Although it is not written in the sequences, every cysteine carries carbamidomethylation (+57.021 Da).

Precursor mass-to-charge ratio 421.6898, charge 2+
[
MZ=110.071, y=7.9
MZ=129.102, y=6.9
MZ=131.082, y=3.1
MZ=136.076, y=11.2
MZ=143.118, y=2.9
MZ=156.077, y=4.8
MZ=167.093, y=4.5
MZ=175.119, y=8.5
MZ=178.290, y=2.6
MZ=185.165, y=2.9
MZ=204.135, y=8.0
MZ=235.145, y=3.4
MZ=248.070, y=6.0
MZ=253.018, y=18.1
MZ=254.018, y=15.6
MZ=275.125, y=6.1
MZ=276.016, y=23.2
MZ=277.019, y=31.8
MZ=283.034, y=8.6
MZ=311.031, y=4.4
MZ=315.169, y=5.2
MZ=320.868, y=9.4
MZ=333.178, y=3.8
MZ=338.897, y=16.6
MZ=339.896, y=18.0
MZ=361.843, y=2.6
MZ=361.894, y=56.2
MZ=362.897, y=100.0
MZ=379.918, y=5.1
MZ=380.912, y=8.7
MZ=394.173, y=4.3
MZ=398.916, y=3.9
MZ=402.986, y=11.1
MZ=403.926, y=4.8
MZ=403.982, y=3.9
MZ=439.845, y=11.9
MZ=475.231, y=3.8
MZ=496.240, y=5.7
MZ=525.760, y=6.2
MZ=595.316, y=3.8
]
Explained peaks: 136.076 (immonium Y) | 204.135 (y2) | 129.102 (y1-H2O) | 248.070 (b2) | 496.240 (y4) | 315.169 (y3-H2O) | 333.178 (y3) | 595.316 (y5)
Peptide: SCVYEGK
Match confidence: probable
Calculated monoisotopic mass: 841.3640 Da | Intensity explained: 11%

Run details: Sample source (organism): Arabidopsis thaliana. Recorded for this sample: genotype: PRR9:PRR9-GFP transgenic; material: seedlings; treatment: blue light 40 µmol m-2 s-1; time: 5 h blue light from ZT0 (ZT5); medium: MS medium with 3% sucrose; extract: GFP-Trap immunoprecipitation of PRR9-GFP, on-bead trypsin digest. The enzyme used for digestion was trypsin. MS2 spectra: HCD, acquired on Orbitrap Fusion Lumos.